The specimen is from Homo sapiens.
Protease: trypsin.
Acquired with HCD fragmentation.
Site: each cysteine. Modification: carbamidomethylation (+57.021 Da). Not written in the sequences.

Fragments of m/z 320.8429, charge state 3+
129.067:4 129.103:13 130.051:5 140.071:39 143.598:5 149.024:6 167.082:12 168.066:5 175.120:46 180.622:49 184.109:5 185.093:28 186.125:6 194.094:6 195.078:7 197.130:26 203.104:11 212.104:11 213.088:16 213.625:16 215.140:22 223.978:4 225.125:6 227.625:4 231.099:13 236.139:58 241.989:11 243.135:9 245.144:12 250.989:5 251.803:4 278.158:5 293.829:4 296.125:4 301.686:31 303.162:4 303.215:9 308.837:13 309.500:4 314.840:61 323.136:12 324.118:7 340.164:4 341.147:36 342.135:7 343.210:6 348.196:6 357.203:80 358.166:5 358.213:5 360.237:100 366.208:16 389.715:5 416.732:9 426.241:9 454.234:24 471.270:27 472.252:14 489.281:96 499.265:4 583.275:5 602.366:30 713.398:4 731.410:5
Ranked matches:
1) QTEIEGKR [0.99]
Chemical formula: C39H69N13O15
Calculated monoisotopic mass: 959.5036 Da
Mass error: +3.4 ppm
Intensity explained: 74%
Bond coverage: 7 of 7
Protein's organism: Homo sapiens
Precursor neutral mass: 959.507 Da
Annotated peaks:
175.120: y1+
303.215: y2+
360.237: y3+
180.622: y3++
489.281: y4+
245.144: y4++
602.366: y5+
301.686: y5++
731.410: y6+
366.208: y6++
416.732: y7++
278.158: y7+++
143.598: y2-NH3++
343.210: y3-NH3+
471.270: y4-H2O+
472.252: y4-NH3+
236.139: y4-H2O++
713.398: y6-H2O+
357.203: y6-H2O++
212.104: b2-H2O+
213.088: b2-NH3+
341.147: b3-H2O+
342.135: b3-NH3+
454.234: b4-H2O+
583.275: b5-H2O+
314.840: precursor-H2O+++
186.125: int(GK)
203.104: int(TE-CO)
215.140: int(EI-CO)
225.125: int(EI-H2O)
231.099: int(TE)
243.135: int(EI)